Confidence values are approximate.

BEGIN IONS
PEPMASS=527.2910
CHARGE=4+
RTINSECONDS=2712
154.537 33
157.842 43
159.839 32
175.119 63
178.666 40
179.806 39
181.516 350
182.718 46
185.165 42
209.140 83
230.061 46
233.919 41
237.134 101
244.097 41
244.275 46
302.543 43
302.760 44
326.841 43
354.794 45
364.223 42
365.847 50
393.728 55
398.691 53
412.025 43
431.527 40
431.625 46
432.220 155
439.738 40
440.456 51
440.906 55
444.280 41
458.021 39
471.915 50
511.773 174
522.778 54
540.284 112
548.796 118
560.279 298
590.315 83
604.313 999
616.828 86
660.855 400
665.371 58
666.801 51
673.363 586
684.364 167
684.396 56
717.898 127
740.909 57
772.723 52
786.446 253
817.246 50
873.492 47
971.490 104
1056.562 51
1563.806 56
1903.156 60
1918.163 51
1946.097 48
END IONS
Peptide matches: {"HVGSSRGDLIGQILLQQER": "almost certain, 99%"}
Modified residues: none
Monoisotopic mass: 2105.1341 Da
Error: +0.4 ppm
Bonds covered: 10 of 18
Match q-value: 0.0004
From protein: Thioredoxin domain-containing protein (CHLRE_14g624201v5, A0A2K3CY77)
Measured neutral mass: 2105.135 Da
Residues the ladder does not order: H1-V2, G3-D8, Q17-E18
Annotation:
175.12 y1
432.22 y3
560.28 y4
673.36 y5
786.45 y6
393.73 y6++
237.13 b2
398.69 b8++
511.77 b10++
540.28 b11++
604.31 b12++
660.86 b13++
440.91 b13+++
209.14 a2

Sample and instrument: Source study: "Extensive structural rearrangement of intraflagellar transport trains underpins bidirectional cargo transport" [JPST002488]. The sample under study is from Chlamydomonas reinhardtii. Sample conditions: strain: CC-4422 (dhc1b-3, mt+); genotype: dhc1b-3 temperature-sensitive dynein-2 heavy chain mutant; material: cilia; treatment: 34 °C for 10 hours, in situ DSSO cross-linking; medium: Tris-acetate-phosphate (TAP); extract: DSSO cross-linked peptides, size exclusion chromatography fraction; fraction: SEC C4. The protease used was trypsin. Instrument | Orbitrap Eclipse.